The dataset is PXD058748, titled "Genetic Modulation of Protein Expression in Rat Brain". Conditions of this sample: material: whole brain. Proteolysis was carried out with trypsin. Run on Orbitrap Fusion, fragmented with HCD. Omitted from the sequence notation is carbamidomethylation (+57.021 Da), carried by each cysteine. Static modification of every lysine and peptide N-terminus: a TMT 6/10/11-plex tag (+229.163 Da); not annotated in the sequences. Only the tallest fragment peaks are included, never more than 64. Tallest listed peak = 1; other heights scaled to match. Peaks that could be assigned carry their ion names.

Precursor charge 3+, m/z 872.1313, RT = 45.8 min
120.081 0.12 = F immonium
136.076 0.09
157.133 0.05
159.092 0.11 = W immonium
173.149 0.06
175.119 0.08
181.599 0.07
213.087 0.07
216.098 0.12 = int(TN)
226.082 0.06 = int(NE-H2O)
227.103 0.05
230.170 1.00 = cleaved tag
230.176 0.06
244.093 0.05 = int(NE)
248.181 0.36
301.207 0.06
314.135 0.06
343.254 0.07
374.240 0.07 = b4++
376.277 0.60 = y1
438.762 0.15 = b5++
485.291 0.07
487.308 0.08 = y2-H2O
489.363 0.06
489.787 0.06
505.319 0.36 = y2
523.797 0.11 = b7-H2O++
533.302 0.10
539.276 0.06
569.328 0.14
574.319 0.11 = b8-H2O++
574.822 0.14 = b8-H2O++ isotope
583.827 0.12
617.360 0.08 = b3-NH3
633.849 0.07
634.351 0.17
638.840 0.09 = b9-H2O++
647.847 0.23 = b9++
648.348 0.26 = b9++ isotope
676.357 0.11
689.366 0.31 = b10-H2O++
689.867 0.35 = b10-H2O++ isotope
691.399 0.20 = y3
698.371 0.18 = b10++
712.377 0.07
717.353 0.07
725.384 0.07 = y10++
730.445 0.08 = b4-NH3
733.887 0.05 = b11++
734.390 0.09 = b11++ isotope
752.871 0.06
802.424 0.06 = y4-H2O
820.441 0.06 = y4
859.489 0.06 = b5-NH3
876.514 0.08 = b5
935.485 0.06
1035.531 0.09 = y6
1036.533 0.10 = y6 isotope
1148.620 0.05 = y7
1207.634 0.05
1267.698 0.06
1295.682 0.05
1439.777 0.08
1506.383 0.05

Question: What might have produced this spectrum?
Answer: RTFLETSTETALTNEWEK, probability 99%

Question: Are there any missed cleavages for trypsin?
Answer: 1, located after R1.

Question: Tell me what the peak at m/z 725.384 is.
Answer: m/z 725.384, ion y10++, the last 10 residues (ETALTNEWEK), charge 2+.

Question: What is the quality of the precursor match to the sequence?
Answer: The computed m/z is 872.1303; the error is therefore +1.1 ppm.